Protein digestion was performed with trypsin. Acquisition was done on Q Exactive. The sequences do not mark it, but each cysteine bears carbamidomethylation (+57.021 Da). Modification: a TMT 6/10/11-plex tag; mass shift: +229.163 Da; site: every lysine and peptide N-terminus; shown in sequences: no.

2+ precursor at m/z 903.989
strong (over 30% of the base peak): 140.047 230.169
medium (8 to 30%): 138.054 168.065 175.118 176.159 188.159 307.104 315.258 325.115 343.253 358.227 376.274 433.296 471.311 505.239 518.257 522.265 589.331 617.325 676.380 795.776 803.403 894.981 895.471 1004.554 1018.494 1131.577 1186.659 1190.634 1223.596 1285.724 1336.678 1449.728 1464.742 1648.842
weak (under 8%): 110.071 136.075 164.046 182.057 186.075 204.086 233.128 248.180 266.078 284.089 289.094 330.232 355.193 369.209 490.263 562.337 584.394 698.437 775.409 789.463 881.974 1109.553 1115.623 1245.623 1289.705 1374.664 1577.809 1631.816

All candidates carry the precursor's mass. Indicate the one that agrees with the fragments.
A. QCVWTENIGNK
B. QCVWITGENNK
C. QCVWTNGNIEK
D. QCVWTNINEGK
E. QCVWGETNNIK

QCVWTNINEGK, labeled D. Ion matches (b and y): 9 for A, 9 for B, 11 for C, 17 for D and 9 for E.

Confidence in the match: highly likely
Interpreted peaks: 230.169 is whole tag, 330.232 is a1, 358.227 is b1, 376.274 is y1, 433.296 is y2, 490.263 is a2, 518.257 is b2, 562.337 is y3, 589.331 is a3, 617.325 is b3, 676.380 is y4, 775.409 is a4, 789.463 is y5, 803.403 is b4, 894.981 is precursor-H2O^2, 895.471 is precursor-NH3^2, 1004.554 is y7, 1018.494 is b6, 1131.577 is b7, 1190.634 is y8, 1245.623 is b8, 1289.705 is y9, 1374.664 is b9, 1449.728 is y10